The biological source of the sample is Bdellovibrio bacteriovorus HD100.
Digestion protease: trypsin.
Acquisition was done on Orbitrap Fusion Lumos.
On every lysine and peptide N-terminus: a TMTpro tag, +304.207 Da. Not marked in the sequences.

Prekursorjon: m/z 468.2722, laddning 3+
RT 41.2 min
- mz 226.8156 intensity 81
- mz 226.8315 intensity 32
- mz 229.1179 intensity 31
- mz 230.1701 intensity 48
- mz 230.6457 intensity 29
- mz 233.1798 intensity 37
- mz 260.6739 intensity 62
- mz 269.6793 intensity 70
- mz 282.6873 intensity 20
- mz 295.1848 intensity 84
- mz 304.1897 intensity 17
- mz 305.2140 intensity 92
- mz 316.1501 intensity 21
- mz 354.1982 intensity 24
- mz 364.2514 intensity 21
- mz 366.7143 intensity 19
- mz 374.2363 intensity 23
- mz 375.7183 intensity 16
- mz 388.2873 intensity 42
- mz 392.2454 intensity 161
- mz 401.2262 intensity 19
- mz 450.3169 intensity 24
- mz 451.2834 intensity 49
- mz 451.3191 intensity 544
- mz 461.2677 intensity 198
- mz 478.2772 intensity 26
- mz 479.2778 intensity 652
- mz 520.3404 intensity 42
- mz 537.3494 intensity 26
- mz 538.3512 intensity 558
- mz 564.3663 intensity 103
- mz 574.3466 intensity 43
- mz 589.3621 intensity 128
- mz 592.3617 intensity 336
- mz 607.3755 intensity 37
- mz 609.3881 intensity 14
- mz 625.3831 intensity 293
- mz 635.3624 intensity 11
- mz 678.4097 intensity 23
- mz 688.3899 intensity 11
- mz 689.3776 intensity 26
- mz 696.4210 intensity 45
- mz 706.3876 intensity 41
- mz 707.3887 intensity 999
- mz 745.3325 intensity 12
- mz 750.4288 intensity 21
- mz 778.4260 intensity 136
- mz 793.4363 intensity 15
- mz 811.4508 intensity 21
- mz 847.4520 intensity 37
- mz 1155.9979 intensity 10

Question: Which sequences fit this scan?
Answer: SSLDASSK, probability 99%

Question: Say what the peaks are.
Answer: 229.1179 (internal-LD) | 260.6739 (y2-18^2) | 269.6793 (y2^2) | 304.1897 (y3-18^2) | 305.2140 (whole tag) | 316.1501 (internal-SLD) | 364.2514 (a1) | 392.2454 (b1) | 451.2834 (a2) | 451.3191 (y1) | 461.2677 (b2-18) | 479.2778 (b2) | 520.3404 (y2-18) | 538.3512 (y2) | 564.3663 (a3) | 574.3466 (b3-18) | 592.3617 (b3) | 607.3755 (y3-18) | 625.3831 (y3) | 678.4097 (y4-18) | 689.3776 (b4-18) | 696.4210 (y4) | 707.3887 (b4) | 750.4288 (a5) | 778.4260 (b5) | 793.4363 (y5-18) | 811.4508 (y5) | 847.4520 (b6-18)

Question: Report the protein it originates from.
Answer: Peptidoglycan-associated lipoprotein (pal, Q6MQ51), residues 71 to 78.

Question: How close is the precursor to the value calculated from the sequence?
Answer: m/z (calc) = 468.2726; error = -0.9 ppm.

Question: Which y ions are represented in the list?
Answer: y1, y2, y3, y4 and y5.

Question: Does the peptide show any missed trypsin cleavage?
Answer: No.